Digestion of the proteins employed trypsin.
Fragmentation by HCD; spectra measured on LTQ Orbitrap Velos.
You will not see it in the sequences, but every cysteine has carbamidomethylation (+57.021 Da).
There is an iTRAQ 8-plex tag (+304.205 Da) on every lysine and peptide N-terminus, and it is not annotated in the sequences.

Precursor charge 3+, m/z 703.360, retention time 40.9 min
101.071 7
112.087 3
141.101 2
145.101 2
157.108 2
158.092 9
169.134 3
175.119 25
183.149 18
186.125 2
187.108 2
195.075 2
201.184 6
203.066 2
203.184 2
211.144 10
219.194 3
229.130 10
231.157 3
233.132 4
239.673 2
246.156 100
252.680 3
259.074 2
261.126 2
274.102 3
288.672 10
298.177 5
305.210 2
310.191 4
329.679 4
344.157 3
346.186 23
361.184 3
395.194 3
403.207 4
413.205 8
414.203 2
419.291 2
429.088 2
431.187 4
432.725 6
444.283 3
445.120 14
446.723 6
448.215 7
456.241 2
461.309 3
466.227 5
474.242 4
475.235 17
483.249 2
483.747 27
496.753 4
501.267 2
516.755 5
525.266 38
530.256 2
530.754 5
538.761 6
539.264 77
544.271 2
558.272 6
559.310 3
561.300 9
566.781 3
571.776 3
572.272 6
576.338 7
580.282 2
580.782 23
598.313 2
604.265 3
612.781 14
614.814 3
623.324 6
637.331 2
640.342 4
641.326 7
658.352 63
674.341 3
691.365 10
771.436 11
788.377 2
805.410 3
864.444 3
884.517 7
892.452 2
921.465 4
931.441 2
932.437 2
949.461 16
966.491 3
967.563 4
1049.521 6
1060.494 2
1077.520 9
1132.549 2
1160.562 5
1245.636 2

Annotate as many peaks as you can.
imm Q at 101.071 | imm R-NH3 at 112.087 | y1-H2O at 157.108 | y1-NH3 at 158.092 | y1 at 175.119 | int(LP-CO) at 183.149 | int(SD) at 203.066 | int(LP) at 211.144 | y2-NH3 at 229.130 | b1 2+ at 231.157 | int(M(ox)L-CO) at 233.132 | y2 at 246.156 | int(M(ox)L) at 261.126 | int(SDA) at 274.102 | b2 2+ at 288.672 | int(PLS) at 298.177 | tag ion at 305.210 | y6 2+ at 329.679 | y3-NH3 at 344.157 | b3 2+ at 346.186 | y3 at 361.184 | b4 2+ at 403.207 | int(PLSD) at 413.205 | int(PLSD) iso1 at 414.203 | y4-NH3 at 431.187 | b5 2+ at 446.723 | y4 at 448.215 | b1 at 461.309 | b6-H2O 2+ at 466.227 | b6 2+ at 475.235 | b7-H2O 2+ at 530.256 | b7-NH3 2+ at 530.754 | b7 2+ at 539.264 | y5-NH3 at 544.271 | b2-NH3 at 559.310 | y5 at 561.300 | b2 at 576.338 | b8-NH3 2+ at 604.265 | b8 2+ at 612.781 | y6-H2O at 640.342 | y6-NH3 at 641.326 | y6 at 658.352 | b3-NH3 at 674.341 | b3 at 691.365 | y7 at 771.436 | b4-NH3 at 788.377 | b4 at 805.410 | a5 at 864.444 | y8 at 884.517 | b5 at 892.452 | a6 at 921.465 | b6-H2O at 931.441 | b6-NH3 at 932.437 | b6 at 949.461 | y9-CH4SO at 967.563 | a7 at 1049.521 | b7-NH3 at 1060.494 | b7 at 1077.520 | b8-CH4SO at 1160.562

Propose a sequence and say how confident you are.
RDDNSGQM(ox)LLPLSDAR (99%)